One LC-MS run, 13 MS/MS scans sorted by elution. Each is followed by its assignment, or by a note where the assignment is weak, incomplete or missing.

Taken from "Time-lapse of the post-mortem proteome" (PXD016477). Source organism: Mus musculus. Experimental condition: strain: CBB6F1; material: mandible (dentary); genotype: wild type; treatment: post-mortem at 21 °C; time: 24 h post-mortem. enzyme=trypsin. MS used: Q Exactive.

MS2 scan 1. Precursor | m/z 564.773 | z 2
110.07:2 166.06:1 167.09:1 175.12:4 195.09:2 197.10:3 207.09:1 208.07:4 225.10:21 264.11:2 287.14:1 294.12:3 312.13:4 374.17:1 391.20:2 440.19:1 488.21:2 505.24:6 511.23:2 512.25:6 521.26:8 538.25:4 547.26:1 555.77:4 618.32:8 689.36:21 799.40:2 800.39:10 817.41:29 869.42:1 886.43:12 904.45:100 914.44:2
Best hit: SHSQAINTDR
Conf.: high
Peak annotations: 110.07 [immonium H]; 175.12 [y1]; 197.10 [a2]; 207.09 [b2-H2O]; 225.10 [b2]; 287.14 [internal SQA]; 294.12 [b3-H2O]; 312.13 [b3]; 374.17 [y3-NH3]; 391.20 [y3]; 440.19 [b4]; 488.21 [y4-NH3]; 505.24 [y4]; 511.23 [b5]; 512.25 [y9-H2O++]; 521.26 [y9++]; 555.77 [p-H2O++]; 618.32 [y5]; 689.36 [y6]; 799.40 [y7-H2O]; 800.39 [y7-NH3]; 817.41 [y7]; 886.43 [y8-H2O]; 904.45 [y8]

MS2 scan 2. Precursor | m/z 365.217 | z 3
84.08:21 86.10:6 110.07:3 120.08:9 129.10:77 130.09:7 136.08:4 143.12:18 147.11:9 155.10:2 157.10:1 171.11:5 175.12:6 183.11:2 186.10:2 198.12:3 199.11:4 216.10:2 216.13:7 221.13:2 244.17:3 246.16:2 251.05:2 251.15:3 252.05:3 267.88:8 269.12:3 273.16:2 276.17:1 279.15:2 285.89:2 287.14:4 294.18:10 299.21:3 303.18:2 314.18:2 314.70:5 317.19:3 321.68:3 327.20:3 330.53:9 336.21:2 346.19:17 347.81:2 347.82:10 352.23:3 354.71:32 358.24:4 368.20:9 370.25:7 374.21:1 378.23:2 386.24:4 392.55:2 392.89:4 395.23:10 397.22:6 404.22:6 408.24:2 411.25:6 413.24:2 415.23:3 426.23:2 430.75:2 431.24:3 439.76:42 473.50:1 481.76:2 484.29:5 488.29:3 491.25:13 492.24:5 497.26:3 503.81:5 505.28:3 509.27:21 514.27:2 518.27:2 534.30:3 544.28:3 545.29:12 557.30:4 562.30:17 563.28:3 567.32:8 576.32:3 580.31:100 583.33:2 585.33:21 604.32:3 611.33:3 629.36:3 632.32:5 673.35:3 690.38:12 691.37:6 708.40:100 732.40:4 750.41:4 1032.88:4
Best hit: SKGIKANTFK
Conf.: high
Peak annotations: 84.08 [immonium K-NH3]; 86.10 [immonium L/I]; 120.08 [immonium F]; 129.10 [y1-H2O]; 130.09 [y1-NH3]; 143.12 [internal GI-CO]; 147.11 [y1]; 171.11 [internal GI]; 198.12 [b2-H2O]; 199.11 [b2-NH3]; 216.10 [internal NT]; 216.13 [b2]; 269.12 [internal ANT-H2O]; 273.16 [b3]; 276.17 [y2-H2O]; 287.14 [internal ANT]; 294.18 [y2]; 299.21 [internal KGI]; 314.18 [internal KAN]; 336.21 [y9+++]; 346.19 [y6-NH3++]; 354.71 [y6++]; 358.24 [a4]; 370.25 [internal GIKA]; 386.24 [b4]; 395.23 [y3]; 411.25 [y7++]; 415.23 [internal KANT]; 430.75 [y8-H2O++]; 431.24 [y8-NH3++]; 439.76 [y8++]; 492.24 [y4-NH3]; 503.81 [y9++]; 509.27 [y4]; 562.30 [y5-H2O]; 563.28 [y5-NH3]; 580.31 [y5]; 691.37 [y6-NH3]; 708.40 [y6]

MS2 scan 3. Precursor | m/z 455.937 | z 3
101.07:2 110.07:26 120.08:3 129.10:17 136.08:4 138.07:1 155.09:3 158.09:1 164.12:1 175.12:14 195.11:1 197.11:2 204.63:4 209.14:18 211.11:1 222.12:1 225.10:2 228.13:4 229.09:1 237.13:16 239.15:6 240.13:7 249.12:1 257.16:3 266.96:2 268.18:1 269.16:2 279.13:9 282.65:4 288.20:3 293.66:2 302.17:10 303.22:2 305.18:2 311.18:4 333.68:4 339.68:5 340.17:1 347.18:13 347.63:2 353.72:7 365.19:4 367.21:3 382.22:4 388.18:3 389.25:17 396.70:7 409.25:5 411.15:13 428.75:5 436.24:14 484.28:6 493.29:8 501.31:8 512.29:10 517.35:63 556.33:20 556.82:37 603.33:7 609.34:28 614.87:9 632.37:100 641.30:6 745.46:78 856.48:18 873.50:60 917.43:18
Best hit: HVQKQIDKTLR
Conf.: high
Peak annotations: 101.07 [immonium Q]; 110.07 [immonium H]; 158.09 [y1-NH3]; 175.12 [y1]; 209.14 [a2]; 228.13 [internal VQ]; 237.13 [b2]; 257.16 [internal QK]; 288.20 [y2]; 302.17 [b5-H2O++]; 311.18 [b5++]; 347.18 [b3-H2O]; 365.19 [b3]; 389.25 [y3]; 428.75 [y7-NH3++]; 484.28 [internal VQKQ]; 493.29 [b4]; 501.31 [y8++]; 517.35 [y4]; 556.33 [y9-H2O++]; 556.82 [y9-NH3++]; 603.33 [b5-H2O]; 614.87 [y10++]; 632.37 [y5]; 745.46 [y6]; 856.48 [y7-NH3]; 873.50 [y7]

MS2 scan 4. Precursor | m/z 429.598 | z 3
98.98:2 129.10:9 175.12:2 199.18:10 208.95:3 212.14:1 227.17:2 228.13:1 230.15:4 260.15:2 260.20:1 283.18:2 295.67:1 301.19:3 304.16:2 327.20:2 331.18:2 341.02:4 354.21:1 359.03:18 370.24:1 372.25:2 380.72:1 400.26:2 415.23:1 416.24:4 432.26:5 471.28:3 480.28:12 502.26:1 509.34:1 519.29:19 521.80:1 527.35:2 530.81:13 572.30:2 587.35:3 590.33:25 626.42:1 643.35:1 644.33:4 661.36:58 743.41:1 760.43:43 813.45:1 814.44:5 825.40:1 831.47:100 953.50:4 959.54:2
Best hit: TIKIM[Oxidation]EVPVIK
Conf.: very low
Peak annotations: 129.10 [y1-H2O]; 260.20 [y2]; 416.24 [b7++]; 813.45 [b7-H2O]; 814.44 [b7-NH3]; 831.47 [b7]

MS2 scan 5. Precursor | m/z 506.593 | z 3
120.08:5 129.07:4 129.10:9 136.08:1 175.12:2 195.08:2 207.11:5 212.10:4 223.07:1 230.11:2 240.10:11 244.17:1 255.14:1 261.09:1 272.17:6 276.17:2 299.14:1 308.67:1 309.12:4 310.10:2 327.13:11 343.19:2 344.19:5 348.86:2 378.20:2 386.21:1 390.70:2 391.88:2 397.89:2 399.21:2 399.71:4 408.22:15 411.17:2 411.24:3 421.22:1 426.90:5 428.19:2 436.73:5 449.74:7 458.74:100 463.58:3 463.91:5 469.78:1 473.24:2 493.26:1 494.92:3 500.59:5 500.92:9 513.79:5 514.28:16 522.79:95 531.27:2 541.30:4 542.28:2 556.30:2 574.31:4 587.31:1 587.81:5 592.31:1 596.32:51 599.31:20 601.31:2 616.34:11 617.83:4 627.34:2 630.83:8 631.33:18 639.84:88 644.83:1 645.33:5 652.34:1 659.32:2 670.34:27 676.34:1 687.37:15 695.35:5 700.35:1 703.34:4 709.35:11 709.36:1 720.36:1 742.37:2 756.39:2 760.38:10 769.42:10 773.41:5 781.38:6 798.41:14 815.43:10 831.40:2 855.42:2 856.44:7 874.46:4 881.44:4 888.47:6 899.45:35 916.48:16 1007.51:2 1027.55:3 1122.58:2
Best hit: [Gln->pyro-Glu]-QQSFKTQAGMRPR
Conf.: high
Peak annotations: 120.08 [immonium F]; 129.07 [internal AG]; 175.12 [y1]; 212.10 [a2]; 223.07 [b2-NH3]; 230.11 [internal TQ]; 240.10 [b2]; 255.14 [y2-NH3]; 272.17 [y2]; 276.17 [internal FK]; 299.14 [a3]; 308.67 [y5++]; 309.12 [b3-H2O]; 310.10 [b3-NH3]; 327.13 [b3]; 344.19 [y6++]; 397.89 [y10+++]; 399.71 [y7-NH3++]; 408.22 [y7++]; 411.24 [y3-NH3]; 426.90 [y11+++]; 449.74 [y8-H2O++]; 458.74 [y8++]; 500.59 [p-H2O+++]; 500.92 [p-NH3+++]; 513.79 [y9-H2O++]; 514.28 [y9-NH3++]; 522.79 [y9++]; 541.30 [y4-H2O]; 542.28 [y4-NH3]; 587.81 [y10-NH3++]; 596.32 [y10++]; 599.31 [y5-NH3]; 616.34 [y5]; 630.83 [y11-H2O++]; 631.33 [y11-NH3++]; 639.84 [y11++]; 670.34 [y6-NH3]; 687.37 [y6]; 695.35 [y12-NH3++]; 703.34 [b6]; 798.41 [y7-NH3]; 815.43 [y7]; 831.40 [b7]; 899.45 [y8-NH3]; 916.48 [y8]; 1027.55 [y9-NH3]

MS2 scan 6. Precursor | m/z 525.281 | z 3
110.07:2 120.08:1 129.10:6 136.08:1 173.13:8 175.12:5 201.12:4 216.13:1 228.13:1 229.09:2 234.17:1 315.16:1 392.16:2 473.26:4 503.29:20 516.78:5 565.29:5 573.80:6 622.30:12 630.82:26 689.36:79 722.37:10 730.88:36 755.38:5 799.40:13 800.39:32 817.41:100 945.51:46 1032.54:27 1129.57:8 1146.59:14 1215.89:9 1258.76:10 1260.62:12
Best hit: LSINNSKQGESQLR
Conf.: high
Peak annotations: 173.13 [a2]; 175.12 [y1]; 201.12 [b2]; 216.13 [internal SK]; 228.13 [internal IN]; 229.09 [internal NN]; 315.16 [internal SIN]; 473.26 [y8++]; 503.29 [y4]; 516.78 [y9++]; 565.29 [y10-NH3++]; 573.80 [y10++]; 622.30 [y11-NH3++]; 630.82 [y11++]; 689.36 [y6]; 722.37 [y13-NH3++]; 730.88 [y13++]; 799.40 [y7-H2O]; 800.39 [y7-NH3]; 817.41 [y7]; 945.51 [y8]; 1032.54 [y9]; 1129.57 [y10-NH3]; 1146.59 [y10]; 1260.62 [y11]

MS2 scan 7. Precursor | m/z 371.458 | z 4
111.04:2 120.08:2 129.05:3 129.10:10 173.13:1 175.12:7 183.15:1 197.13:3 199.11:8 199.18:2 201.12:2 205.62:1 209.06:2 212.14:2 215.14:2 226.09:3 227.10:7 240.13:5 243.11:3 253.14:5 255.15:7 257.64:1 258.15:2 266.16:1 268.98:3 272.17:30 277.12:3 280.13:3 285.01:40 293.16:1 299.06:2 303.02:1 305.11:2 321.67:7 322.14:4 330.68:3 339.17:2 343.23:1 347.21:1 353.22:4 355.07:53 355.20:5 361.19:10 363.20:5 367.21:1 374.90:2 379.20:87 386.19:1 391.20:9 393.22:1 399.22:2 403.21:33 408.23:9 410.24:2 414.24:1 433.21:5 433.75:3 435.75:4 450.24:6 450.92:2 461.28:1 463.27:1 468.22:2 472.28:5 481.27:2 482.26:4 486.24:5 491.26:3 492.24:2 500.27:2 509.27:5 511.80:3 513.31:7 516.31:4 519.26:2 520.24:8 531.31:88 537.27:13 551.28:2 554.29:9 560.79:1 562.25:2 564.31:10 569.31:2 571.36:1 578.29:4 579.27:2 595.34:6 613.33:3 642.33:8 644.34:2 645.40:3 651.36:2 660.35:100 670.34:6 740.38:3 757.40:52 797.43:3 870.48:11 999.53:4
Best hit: NQLKELPEKMPR
Conf.: high
Peak annotations: 175.12 [y1]; 199.11 [internal PE-CO]; 227.10 [internal PE]; 240.13 [internal KE-H2O]; 243.11 [b2]; 253.14 [y6+++]; 255.15 [y2-NH3]; 257.64 [y4-NH3++]; 258.15 [internal KE]; 266.16 [y4++]; 272.17 [y2]; 321.67 [y5-H2O++]; 330.68 [y5++]; 339.17 [b3-NH3]; 355.20 [b6-NH3++]; 379.20 [y6++]; 386.19 [y3-NH3]; 403.21 [y3]; 414.24 [y10+++]; 435.75 [y7++]; 486.24 [internal PEKM]; 491.26 [y8-H2O++]; 500.27 [y8++]; 531.31 [y4]; 564.31 [y9++]; 613.33 [b5]; 642.33 [y5-H2O]; 660.35 [y5]; 740.38 [y6-NH3]; 757.40 [y6]; 870.48 [y7]; 999.53 [y8]

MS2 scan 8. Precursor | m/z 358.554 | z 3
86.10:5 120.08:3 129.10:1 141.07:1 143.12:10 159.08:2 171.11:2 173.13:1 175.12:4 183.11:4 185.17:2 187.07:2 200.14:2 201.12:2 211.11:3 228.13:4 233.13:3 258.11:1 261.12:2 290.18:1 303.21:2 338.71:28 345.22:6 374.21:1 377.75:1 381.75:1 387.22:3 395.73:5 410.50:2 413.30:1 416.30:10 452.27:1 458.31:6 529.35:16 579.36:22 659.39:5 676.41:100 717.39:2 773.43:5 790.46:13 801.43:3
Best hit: GLLGGPRLYK
Conf.: fairly high
Peak annotations: 86.10 [immonium L/I]; 129.10 [y1-H2O]; 143.12 [a2]; 171.11 [b2]; 228.13 [internal LGG]; 290.18 [y4++]; 338.71 [y5++]; 387.22 [y7-NH3++]; 395.73 [y7++]; 452.27 [y8++]; 579.36 [y4]; 659.39 [y5-NH3]; 676.41 [y5]; 773.43 [y7-NH3]; 790.46 [y7]

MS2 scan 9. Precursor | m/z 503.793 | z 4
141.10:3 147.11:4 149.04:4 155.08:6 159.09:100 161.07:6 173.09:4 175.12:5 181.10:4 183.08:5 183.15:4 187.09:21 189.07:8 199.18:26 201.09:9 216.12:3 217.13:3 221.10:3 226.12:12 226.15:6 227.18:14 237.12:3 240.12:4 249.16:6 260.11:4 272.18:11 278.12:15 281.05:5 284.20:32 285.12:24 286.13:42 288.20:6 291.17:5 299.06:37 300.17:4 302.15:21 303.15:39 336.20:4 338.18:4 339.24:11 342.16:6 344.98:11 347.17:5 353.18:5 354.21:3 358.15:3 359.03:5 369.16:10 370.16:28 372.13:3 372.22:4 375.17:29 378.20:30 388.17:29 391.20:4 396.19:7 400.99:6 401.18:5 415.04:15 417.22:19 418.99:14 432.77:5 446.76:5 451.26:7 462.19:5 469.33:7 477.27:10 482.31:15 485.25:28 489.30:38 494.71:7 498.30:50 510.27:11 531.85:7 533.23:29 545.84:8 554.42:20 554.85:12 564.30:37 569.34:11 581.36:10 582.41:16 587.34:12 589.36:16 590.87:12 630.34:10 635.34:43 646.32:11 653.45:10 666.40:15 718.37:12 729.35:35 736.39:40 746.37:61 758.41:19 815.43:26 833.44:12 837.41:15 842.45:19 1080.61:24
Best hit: IRAKIPGTGTLAPTASVSGSK
Conf.: high
Peak annotations: 147.11 [y1]; 291.17 [y3]; 339.24 [internal KIP]; 378.20 [y4]; 417.22 [y9++]; 469.33 [b4]; 477.27 [y5]; 489.30 [b10-H2O++]; 498.30 [b10++]; 545.84 [b11-H2O++]; 554.42 [a5]; 554.85 [b11++]; 564.30 [y6]; 581.36 [b12-H2O++]; 582.41 [b5]; 635.34 [y7]; 718.37 [y8-H2O]; 736.39 [y8]; 815.43 [y9-H2O]; 833.44 [y9]

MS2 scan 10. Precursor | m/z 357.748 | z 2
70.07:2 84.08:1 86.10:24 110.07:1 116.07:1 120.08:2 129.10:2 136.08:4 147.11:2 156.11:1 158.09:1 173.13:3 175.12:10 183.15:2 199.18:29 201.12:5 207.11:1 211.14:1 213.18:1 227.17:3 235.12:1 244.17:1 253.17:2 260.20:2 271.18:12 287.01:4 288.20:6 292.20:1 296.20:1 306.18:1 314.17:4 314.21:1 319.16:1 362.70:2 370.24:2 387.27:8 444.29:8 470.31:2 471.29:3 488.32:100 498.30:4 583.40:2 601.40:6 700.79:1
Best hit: IKAGVVK
Conf.: fairly high
Peak annotations: 84.08 [immonium K-NH3]; 86.10 [immonium L/I]; 129.10 [y1-H2O]; 147.11 [y1]; 296.20 [b3-NH3]; 370.24 [b4]; 601.40 [y6]

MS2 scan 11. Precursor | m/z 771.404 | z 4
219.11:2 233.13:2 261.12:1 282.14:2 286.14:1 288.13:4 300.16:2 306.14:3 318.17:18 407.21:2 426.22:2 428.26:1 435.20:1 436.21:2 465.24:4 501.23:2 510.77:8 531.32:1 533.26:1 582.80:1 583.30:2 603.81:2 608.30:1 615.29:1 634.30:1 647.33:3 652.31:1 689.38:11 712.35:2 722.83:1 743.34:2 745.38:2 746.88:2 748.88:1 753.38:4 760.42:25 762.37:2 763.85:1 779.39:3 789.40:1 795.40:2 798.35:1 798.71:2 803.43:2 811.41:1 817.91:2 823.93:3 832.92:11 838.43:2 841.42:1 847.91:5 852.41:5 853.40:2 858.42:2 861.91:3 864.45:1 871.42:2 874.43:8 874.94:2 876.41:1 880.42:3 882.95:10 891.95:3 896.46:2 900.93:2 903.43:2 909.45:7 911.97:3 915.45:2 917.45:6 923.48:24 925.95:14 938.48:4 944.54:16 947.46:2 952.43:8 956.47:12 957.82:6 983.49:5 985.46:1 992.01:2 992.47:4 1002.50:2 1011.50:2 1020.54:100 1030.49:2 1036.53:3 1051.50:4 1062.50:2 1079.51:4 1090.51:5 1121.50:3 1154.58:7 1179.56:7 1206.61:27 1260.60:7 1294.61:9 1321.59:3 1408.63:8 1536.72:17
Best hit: VIKGVEVTVGHEQEEGGKWPYAGTAEAIK
Conf.: fairly high
Peak annotations: 233.13 [internal PY-CO]; 261.12 [internal PY]; 286.14 [internal GVE]; 510.77 [y10++]; 531.32 [y5]; 603.81 [y11++]; 689.38 [y7]; 760.42 [y8]; 789.40 [y15++]; 874.94 [b17++]; 909.45 [y17-NH3++]; 923.48 [y9]; 1020.54 [y10]; 1079.51 [y20++]; 1206.61 [y11]

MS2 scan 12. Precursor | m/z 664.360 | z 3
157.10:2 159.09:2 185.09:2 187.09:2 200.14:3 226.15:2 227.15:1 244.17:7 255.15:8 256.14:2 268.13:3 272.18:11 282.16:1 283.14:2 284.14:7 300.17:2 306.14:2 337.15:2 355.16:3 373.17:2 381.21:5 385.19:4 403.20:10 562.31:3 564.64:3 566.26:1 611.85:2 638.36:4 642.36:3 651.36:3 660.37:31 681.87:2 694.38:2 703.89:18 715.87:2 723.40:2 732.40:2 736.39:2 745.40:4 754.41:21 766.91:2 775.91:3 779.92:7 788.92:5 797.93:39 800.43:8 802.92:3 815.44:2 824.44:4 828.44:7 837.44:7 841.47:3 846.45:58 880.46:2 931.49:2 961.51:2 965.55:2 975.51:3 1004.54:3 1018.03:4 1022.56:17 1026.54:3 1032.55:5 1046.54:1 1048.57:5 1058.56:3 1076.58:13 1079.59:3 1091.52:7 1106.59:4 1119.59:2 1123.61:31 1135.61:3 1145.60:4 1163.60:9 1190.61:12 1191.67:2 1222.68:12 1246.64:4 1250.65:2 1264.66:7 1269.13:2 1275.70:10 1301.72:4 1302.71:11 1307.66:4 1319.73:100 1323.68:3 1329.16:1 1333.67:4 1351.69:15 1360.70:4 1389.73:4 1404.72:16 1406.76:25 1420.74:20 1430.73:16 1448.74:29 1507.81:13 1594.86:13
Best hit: WLPSTSPVTGYRVTTTPK
Conf.: high
Peak annotations: 157.10 [internal PS-CO]; 159.09 [immonium W]; 185.09 [internal PS]; 226.15 [y2-H2O]; 244.17 [y2]; 272.18 [a2]; 300.17 [b2]; 373.17 [internal PSTS]; 562.31 [y10++]; 564.64 [y16+++]; 611.85 [y11++]; 651.36 [y12-H2O++]; 660.37 [y12++]; 703.89 [y13++]; 745.40 [y14-H2O++]; 754.41 [y14++]; 788.92 [y15-H2O++]; 797.93 [y15++]; 837.44 [y16-H2O++]; 846.45 [y16++]; 965.55 [y8]; 1022.56 [y9]; 1026.54 [b10]; 1106.59 [y10-NH3]; 1123.61 [y10]; 1222.68 [y11]; 1301.72 [y12-H2O]; 1302.71 [y12-NH3]; 1319.73 [y12]; 1389.73 [y13-NH3]; 1406.76 [y13]; 1507.81 [y14]

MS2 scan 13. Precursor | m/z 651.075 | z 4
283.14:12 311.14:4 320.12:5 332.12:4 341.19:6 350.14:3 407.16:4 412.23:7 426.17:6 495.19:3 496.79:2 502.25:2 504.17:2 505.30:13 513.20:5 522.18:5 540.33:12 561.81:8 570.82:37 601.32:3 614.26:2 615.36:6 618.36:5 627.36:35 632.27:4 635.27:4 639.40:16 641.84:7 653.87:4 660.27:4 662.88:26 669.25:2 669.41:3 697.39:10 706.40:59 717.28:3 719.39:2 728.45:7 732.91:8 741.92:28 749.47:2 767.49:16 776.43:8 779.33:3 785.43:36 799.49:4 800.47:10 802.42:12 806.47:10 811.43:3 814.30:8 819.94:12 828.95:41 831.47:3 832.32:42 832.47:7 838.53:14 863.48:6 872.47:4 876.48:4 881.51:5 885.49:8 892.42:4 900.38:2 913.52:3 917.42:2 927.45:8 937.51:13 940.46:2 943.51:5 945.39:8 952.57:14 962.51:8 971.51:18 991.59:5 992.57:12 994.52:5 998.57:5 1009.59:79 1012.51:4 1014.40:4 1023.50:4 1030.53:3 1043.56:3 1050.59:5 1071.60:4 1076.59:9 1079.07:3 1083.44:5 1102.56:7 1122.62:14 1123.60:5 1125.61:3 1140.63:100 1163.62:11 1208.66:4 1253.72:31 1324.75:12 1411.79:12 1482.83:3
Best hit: YFDSFGDLSSASAIMGNAKVKAHGK
Conf.: high
Peak annotations: 283.14 [a2]; 311.14 [b2]; 320.12 [internal FGD]; 332.12 [internal FDS-H2O]; 341.19 [y3]; 350.14 [internal FDS]; 407.16 [internal DSFG]; 412.23 [y4]; 426.17 [b3]; 495.19 [b4-H2O]; 496.79 [y10-NH3++]; 505.30 [y10++]; 513.20 [b4]; 540.33 [y5]; 570.82 [y11++]; 627.36 [y12++]; 632.27 [a5]; 639.40 [y6]; 660.27 [b5]; 662.88 [y13++]; 697.39 [y14-H2O++]; 706.40 [y14++]; 717.28 [b6]; 732.91 [y15-H2O++]; 741.92 [y15++]; 767.49 [y7]; 776.43 [y16-H2O++]; 785.43 [y16++]; 814.30 [b7-H2O]; 819.94 [y17-H2O++]; 828.95 [y17++]; 832.32 [b7]; 838.53 [y8]; 876.48 [y18-H2O++]; 885.49 [y18++]; 945.39 [b8]; 952.57 [y9]; 962.51 [y20-H2O++]; 971.51 [y20++]; 992.57 [y10-NH3]; 1009.59 [y10]; 1123.60 [y11-NH3]; 1140.63 [y11]; 1253.72 [y12]; 1324.75 [y13]; 1411.79 [y14]; 1482.83 [y15]